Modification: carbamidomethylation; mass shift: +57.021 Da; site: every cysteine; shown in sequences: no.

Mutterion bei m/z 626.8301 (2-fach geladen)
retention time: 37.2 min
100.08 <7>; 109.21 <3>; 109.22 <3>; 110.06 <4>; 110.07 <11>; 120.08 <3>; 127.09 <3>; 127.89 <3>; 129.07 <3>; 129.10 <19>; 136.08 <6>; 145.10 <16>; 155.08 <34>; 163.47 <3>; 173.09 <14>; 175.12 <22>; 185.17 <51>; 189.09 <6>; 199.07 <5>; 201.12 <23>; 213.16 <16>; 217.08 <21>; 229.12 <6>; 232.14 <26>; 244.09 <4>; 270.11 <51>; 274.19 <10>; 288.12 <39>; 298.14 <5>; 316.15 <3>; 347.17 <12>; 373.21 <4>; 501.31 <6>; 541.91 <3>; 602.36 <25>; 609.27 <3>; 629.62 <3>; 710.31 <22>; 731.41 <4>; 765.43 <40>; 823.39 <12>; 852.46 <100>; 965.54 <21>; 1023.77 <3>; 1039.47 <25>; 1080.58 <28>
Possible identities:
- ATDLSYTNLVR [99%]
Chemical formula: C54H89N15O19
Calculated monoisotopic mass: 1251.6459 Da
Mass error: -0.2 ppm
Share of listed intensity explained: 75%
Bonds covered: 8 of 10
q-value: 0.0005
Protein's organism: Sordaria macrospora
Residues the ladder does not order: A1-T2, N8-L9
What each peak is: 136.08 [Y immonium] | 145.10 [a2] | 155.08 [b2-H2O] | 173.09 [b2] | 175.12 [y1] | 185.17 [internal LV-CO] | 189.09 [internal TD-CO] | 199.07 [internal TD-H2O] | 201.12 [internal LS] | 213.16 [internal LV] | 217.08 [internal TD] | 229.12 [internal DL] | 270.11 [b3-H2O] | 274.19 [y2] | 288.12 [b3] | 298.14 [internal DLS-H2O] | 316.15 [internal DLS] | 501.31 [y4] | 602.36 [y5] | 765.43 [y6] | 852.46 [y7] | 965.54 [y8] | 1080.58 [y9]

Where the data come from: Taxonomy: Sordaria macrospora. Conditions of this sample: genotype: wild type; medium: SWG medium. Enzymatic digestion was performed using trypsin. Mass spectrometer: Q Exactive HF. Fragmentation method: HCD.